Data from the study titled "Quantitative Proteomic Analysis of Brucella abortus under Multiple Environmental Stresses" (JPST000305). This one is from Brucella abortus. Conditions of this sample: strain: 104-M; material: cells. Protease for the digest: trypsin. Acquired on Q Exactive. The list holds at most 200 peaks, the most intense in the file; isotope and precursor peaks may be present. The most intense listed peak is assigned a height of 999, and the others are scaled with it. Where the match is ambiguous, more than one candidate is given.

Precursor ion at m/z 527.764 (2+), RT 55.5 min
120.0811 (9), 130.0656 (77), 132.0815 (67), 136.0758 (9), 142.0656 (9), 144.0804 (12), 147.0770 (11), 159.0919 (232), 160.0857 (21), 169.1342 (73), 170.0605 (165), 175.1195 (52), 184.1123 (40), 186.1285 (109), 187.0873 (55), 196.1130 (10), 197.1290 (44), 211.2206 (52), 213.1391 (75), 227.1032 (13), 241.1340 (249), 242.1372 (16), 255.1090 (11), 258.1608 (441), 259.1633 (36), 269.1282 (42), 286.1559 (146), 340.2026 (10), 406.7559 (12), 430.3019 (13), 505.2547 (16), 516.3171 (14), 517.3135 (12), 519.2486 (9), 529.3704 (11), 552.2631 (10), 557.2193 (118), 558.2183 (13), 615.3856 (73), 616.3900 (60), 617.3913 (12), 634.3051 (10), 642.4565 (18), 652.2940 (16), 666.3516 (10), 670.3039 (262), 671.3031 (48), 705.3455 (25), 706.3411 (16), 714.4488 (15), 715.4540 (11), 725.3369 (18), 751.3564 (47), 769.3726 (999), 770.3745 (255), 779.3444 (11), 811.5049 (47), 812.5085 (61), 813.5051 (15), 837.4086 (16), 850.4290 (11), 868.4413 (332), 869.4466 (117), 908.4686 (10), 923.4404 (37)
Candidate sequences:
1) WVVLTSEAAG with a sodium ion in place of a proton (+21.982 Da); the site is not settled - high
Source protein: Small ribosomal subunit protein uS17 (rpsQ, Q57CR7)
Location: 71-80
Protein's organism: Brucella abortus
Measured neutral mass: 1053.513 Da
Ion assignments: y2 = 147.08 | imm W = 159.09 | a2 = 258.16 | a2 iso1 = 259.16 | b2 = 286.16 | precursor-NH3++ = 519.25 | y6 = 557.22 | y6 iso1 = 558.22 | y7-H2O = 652.29 | y7 = 670.30 | y7 iso1 = 671.30 | y8-H2O = 751.36 | y8 = 769.37 | y8 iso1 = 770.37 | b7 = 837.41 | y9-H2O = 850.43 | y9 = 868.44 | y9 iso1 = 869.45